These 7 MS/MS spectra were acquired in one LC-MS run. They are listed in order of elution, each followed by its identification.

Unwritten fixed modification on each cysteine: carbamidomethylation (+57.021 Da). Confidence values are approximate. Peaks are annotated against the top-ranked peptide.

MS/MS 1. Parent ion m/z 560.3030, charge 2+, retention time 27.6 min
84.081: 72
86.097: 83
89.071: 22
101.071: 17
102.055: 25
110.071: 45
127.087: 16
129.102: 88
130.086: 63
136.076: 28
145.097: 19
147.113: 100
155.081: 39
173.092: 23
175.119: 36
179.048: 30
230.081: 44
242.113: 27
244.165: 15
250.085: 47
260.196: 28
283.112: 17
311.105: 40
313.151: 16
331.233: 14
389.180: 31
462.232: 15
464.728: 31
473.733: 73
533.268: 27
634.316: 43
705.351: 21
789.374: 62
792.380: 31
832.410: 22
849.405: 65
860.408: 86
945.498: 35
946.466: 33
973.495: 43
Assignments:
- 84.081: imm K-NH3
- 86.097: imm L/I
- 102.055: imm E
- 129.102: y1-H2O+
- 130.086: y1-NH3+
- 147.113: y1+
- 260.196: y2+
- 331.233: y3+
- 789.374: b7+
- 832.410: a8+
- 860.408: b8+
- 945.498: a9+
- 973.495: b9+
Proposed peptide: VRTESSEALK
Match confidence: probable, 90%
Modifications: none; Error: -1.5 ppm

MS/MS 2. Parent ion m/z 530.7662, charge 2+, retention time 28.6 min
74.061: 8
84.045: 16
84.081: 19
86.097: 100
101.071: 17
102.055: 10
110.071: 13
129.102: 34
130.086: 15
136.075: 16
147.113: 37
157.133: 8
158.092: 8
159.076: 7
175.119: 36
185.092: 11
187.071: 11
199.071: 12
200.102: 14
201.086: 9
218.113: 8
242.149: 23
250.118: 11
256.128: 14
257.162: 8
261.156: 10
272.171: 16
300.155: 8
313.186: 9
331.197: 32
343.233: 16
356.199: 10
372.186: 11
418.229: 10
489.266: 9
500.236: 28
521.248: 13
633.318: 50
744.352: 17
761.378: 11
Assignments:
- 84.045: imm Q-NH3
- 84.081: imm K-NH3
- 86.097: imm L/I
- 101.071: imm Q
- 129.102: y1-H2O+
- 130.086: y1-NH3+
- 147.113: y1+
- 159.076: a2+
- 185.092: internal-SP
- 187.071: b2+
- 242.149: internal-LQ
- 256.128: internal-ASP
- 300.155: b3+
- 313.186: y3-H2O+
- 331.197: y3+
- 372.186: y8-H2O++
- 418.229: y4+
- 489.266: y5+
- 633.318: y7+
- 744.352: y8-NH3+
- 761.378: y8+
Proposed peptide: ADLQGSASPSK
Match confidence: secure, 99%
Modifications: none; Error: -1.7 ppm

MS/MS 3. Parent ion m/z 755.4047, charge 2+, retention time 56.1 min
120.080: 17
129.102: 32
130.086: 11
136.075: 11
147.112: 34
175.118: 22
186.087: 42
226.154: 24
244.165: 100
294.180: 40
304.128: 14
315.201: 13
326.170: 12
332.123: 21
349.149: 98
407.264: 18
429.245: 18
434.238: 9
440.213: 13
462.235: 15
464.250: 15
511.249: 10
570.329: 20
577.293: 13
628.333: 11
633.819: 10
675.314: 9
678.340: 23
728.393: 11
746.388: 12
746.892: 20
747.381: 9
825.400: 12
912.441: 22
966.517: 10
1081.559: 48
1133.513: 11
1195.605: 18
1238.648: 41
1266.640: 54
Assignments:
- 129.102: y1-H2O+
- 130.086: y1-NH3+
- 147.112: y1+
- 226.154: y2-H2O+
- 244.165: y2+
- 315.201: y3+
- 326.170: internal-PLD
- 429.245: y4+
- 440.213: internal-PLDN
- 511.249: internal-PLDNA
- 628.333: b6+
- 633.819: b13++
- 746.892: p-NH3++
- 1081.559: b11+
- 1195.605: b12+
- 1238.648: a13+
- 1266.640: b13+
Proposed peptide: RSEALAGAPLDNAPK
Match confidence: probable, 90%
Modifications: none; Error: +0.1 ppm

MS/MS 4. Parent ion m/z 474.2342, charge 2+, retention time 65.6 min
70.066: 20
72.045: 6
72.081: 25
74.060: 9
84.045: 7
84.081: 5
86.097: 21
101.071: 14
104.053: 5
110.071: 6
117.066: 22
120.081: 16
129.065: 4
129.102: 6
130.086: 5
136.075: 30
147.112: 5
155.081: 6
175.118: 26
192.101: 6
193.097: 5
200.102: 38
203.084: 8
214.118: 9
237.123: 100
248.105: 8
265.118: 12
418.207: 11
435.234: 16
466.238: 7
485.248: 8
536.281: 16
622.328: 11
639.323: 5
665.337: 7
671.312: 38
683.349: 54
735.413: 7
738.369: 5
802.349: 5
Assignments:
- 70.066: imm P
- 74.060: a1+
- 120.081: imm F
- 136.075: imm Y
- 175.118: y1+
- 237.123: a2+
- 265.118: b2+
- 418.207: y3-NH3+
- 435.234: y3+
- 536.281: y4+
- 665.337: y5-H2O+
- 683.349: y5+
Proposed peptide: TYFTPYR
Match confidence: secure, 99%
Modifications: none; Error: -1.1 ppm

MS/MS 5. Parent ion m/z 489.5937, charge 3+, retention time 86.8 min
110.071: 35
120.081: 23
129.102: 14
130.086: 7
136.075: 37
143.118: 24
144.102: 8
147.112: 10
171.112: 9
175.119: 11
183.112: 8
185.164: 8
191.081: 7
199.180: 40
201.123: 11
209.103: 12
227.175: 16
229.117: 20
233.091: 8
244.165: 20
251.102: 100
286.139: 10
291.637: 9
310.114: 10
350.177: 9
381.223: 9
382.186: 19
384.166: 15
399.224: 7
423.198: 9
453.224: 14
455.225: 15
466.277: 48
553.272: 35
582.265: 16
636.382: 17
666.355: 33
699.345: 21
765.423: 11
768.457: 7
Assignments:
- 110.071: imm H
- 129.102: y1-H2O+
- 130.086: y1-NH3+
- 147.112: y1+
- 199.180: a2+
- 227.175: b2+
- 244.165: y2+
- 286.139: internal-IGD
- 310.114: internal-GDH
- 381.223: y3+
- 423.198: internal-IGDH
- 553.272: y5+
- 666.355: y6+
- 765.423: y7+
Proposed peptide: LLLDSCVIGDHPK
Match confidence: secure, 99%
Modifications: only the fixed ones; Error: -0.4 ppm

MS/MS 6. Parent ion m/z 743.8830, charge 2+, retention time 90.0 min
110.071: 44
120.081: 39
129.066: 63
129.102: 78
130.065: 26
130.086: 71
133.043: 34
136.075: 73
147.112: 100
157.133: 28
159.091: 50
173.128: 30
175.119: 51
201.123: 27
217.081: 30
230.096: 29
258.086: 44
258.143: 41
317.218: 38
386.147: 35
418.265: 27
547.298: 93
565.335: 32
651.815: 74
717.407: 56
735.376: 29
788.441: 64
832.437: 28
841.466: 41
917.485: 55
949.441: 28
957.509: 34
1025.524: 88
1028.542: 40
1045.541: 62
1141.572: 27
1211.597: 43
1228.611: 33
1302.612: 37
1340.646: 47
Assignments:
- 120.081: imm F
- 133.043: imm C(cam)
- 157.133: a2+
- 175.119: y1+
- 386.147: internal-PCQ
- 547.298: y4+
- 651.815: y11++
- 717.407: y6+
- 788.441: y7+
- 917.485: y8+
- 1045.541: y9+
Proposed peptide: AIPCQEAGLPFQR
Match confidence: probable, 90%
Modifications: only the fixed ones; Error: +7.8 ppm

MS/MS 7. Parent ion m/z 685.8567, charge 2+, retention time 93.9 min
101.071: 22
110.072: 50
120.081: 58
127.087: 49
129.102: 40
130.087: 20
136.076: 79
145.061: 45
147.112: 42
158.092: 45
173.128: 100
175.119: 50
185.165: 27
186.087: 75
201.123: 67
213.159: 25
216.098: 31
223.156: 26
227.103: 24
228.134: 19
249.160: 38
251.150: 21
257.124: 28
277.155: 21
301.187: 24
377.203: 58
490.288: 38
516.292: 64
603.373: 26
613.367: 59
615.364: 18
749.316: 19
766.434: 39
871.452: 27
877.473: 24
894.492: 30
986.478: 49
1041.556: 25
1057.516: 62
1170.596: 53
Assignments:
- 158.092: y1-NH3+
- 173.128: a2+
- 175.119: y1+
- 201.123: b2+
- 613.367: y5+
- 871.452: y7+
- 986.478: y8+
- 1057.516: y9+
- 1170.596: y10+
Proposed peptide: TVLADEEPLLDR
Match confidence: probable, 90%
Modifications: none; Error: -7.3 ppm

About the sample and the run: Derived from Mus musculus. The sample: genotype: wild type. For digestion, trypsin was used. Peptides were fragmented with HCD and the spectra were recorded on Q Exactive Plus.